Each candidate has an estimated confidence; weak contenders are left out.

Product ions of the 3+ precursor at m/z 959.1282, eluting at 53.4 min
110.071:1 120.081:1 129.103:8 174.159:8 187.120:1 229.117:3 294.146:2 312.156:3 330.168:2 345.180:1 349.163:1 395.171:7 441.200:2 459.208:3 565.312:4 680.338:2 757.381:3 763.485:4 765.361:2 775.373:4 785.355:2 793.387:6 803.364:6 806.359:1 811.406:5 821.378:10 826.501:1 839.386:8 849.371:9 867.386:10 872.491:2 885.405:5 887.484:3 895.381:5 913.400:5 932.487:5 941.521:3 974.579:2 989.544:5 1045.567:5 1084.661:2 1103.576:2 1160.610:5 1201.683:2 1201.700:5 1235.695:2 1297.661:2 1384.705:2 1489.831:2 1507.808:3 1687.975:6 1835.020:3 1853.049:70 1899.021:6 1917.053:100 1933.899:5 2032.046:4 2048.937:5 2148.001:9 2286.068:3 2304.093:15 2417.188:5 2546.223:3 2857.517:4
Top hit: ETVEIGVVDYEAGESHGNPVIDYLNR
Estimated confidence: very strong
PTMs: none
Calculated mass: 2874.3672 Da
Precursor error: -1.5 ppm
Backbone bonds with an ion: 14 of 25
Precursor neutral mass: 2874.363 Da
Stretches of unproven order: E1-V3, G6-V7, Y10-G13, P19-I21, Y23-R26
Ions assigned: 110.071 (imm(H)), 312.156 (b3-H2O), 330.168 (b3), 441.200 (b4-H2O), 459.208 (b4), 565.312 (y4), 680.338 (y5), 757.381 (y13²⁺), 989.544 (y8), 1103.576 (y9), 1160.610 (y10), 1297.661 (y11), 1384.705 (y12), 1933.899 (y17), 2048.937 (y18), 2148.001 (y19), 2286.068 (y21-H2O), 2304.093 (y21), 2417.188 (y22), 2546.223 (y23)

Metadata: Enzyme used for proteolysis: trypsin.